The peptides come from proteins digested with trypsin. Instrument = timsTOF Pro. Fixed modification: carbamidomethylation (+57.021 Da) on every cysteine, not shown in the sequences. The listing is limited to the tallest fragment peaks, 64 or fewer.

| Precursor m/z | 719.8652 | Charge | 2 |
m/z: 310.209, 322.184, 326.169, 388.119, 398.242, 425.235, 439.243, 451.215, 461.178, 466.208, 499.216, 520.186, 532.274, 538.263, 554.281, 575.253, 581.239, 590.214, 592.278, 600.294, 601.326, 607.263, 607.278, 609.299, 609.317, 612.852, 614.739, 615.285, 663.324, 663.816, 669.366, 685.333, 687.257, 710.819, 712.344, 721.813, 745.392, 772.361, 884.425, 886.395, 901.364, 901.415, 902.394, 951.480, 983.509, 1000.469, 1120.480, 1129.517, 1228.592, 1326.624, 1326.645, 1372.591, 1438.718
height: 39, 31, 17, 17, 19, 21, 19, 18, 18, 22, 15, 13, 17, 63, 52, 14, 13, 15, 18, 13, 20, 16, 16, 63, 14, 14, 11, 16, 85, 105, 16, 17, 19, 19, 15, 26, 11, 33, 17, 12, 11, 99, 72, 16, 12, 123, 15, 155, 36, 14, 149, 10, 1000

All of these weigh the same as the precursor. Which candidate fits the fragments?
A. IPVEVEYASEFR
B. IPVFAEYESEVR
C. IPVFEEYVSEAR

A fits best. b and y ions that find a matching peak: 11 for A, 4 for B and 4 for C.

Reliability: firm, 99%
Peaks accounted for:
1438.718: precursor
1129.517: y9
1000.469: y8
901.415: y7
663.324: y11²⁺
538.263: y4
609.299: y5
554.281: int(PVEVE)
310.209: b3
1228.592: y10
772.361: y6
322.184: y2
592.278: y5-NH3
451.215: y7²⁺
326.169: int(PVE)